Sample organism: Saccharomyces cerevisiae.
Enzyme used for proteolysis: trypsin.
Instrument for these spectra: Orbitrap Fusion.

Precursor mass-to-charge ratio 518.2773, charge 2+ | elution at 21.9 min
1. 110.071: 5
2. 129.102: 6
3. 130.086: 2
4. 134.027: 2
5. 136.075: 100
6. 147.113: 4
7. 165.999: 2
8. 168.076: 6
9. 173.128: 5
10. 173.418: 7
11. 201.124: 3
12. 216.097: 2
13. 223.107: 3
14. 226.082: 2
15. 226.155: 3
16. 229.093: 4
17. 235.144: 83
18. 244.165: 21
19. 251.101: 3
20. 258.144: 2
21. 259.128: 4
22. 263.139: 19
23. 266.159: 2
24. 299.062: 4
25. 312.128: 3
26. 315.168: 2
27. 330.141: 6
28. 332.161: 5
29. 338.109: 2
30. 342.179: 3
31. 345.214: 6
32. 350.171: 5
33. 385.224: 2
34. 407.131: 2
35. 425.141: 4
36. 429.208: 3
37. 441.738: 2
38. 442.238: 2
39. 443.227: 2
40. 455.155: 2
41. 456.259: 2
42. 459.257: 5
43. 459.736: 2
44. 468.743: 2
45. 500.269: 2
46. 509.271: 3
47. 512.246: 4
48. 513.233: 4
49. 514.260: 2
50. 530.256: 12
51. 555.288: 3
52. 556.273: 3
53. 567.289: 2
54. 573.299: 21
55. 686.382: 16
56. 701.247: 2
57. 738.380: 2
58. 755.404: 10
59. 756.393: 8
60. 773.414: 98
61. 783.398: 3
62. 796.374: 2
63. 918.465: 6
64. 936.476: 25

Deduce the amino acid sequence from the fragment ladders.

Neutral precursor mass: 1034.540 Da, from m/z 518.2773 at charge 2+.

Here is the y series, read from the C-terminus and starting from water plus a proton (19.018):
y1 147.113: +128.095 = K
y2 244.165: +97.052 = P
y3 345.214: +101.049 = T
y4 459.257: +114.043 = N
y5 573.299: +114.042 = N
y6 686.382: +113.083 = L/I
y7 773.414: +87.032 = S
y8 936.476: +163.062 = Y
Last y ion to MH+: 99.07 = V

The b series is read from the N-terminus and starts from a proton (1.007):
b2 263.139: +262.132 = possibly V + Y
b3 350.171: +87.032 = S

Assigned peptide VYSINNTPK, theoretical mass 1034.540 Da. Caveat: nothing in these steps tells L from I.

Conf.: confident
Assigned peaks: {"y_1": 147.113, "y_2": 244.165, "y_3": 345.214, "y_4": 459.257, "y_5": 573.299, "y_6": 686.382, "y_7": 773.414, "y_8": 936.476, "y_8++": 468.743, "b_2": 263.139, "b_3": 350.171, "y_1-H2O": 129.102, "y_1-NH3": 130.086, "y_2-H2O": 226.155, "y_5-H2O": 555.288, "y_5-NH3": 556.273, "y_7-H2O": 755.404, "y_7-NH3": 756.393, "y_8-H2O": 918.465, "y_8-H2O++": 459.736, "b_3-H2O": 332.161, "a_2": 235.144, "precursor-H2O++": 509.271, "SI-CO internal": 173.128, "SI internal": 201.124, "NT internal": 216.097, "YS-CO internal": 223.107, "NN internal": 229.093, "YS internal": 251.101, "NNT-H2O internal": 312.128, "SIN internal": 315.168, "NNT internal": 330.141, "INN internal": 342.179, "SINN internal": 429.208, "INNT internal": 443.227, "immonium Y": 136.075}